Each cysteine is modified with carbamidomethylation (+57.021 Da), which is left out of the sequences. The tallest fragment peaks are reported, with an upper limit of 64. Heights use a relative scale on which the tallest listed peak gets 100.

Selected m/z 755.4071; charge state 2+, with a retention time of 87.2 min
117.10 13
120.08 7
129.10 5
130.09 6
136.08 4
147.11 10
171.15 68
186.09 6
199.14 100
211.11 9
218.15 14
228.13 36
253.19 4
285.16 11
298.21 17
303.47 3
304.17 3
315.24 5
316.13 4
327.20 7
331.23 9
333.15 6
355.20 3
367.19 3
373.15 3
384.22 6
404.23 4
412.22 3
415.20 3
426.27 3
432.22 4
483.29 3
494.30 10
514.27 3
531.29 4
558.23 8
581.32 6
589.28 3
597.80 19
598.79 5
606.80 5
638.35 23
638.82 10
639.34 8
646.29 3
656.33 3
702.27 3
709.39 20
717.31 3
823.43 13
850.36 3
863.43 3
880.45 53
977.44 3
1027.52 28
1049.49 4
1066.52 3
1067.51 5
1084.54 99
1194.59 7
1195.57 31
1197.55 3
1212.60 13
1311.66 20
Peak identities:
147.11 → y1 +K
218.15 → y2 +A
331.23 → y3 +L
494.30 → y4 +Y
581.32 → y5 +S
638.35 → y6 +G
709.39 → y7 +A
355.20 → y7²⁺
823.43 → y8 +N
412.22 → y8²⁺
880.45 → y9 +G
1027.52 → y10 +F
514.27 → y10²⁺
1084.54 → y11 +G
1212.60 → y12 +Q
606.80 → y12²⁺
1311.66 → y13 +V
656.33 → y13²⁺
199.14 → b2 +VV
298.21 → b3 +V
426.27 → b4 +Q
483.29 → b5 +G
129.10 → y1-H2O
130.09 → y1-NH3
863.43 → y9-NH3
1066.52 → y11-H2O
1067.51 → y11-NH3
1194.59 → y12-H2O
1195.57 → y12-NH3
597.80 → y12-H2O²⁺
171.15 → a2
186.09 → internal-QG
228.13 → internal-VQ
285.16 → internal-VQG
327.20 → internal-VVQ
333.15 → internal-QGF
384.22 → internal-VVQG
432.22 → internal-VQGF
120.08 → immonium F
136.08 → immonium Y
Proposed peptides:
  VVVQGFGNAGSYLAK 0.99
Explained intensity: 86% | Measured neutral mass: 1508.800 Da | Order not shown by the fragments: none

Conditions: Origin (species): Bacillus atrophaeus ATCC 9372. Conditions of this sample: strain: ATCC 9372; material: spores; extract: SDS-PAGE single band, trypsin digest. The protease here was trypsin. Instrument used: Q Exactive HF.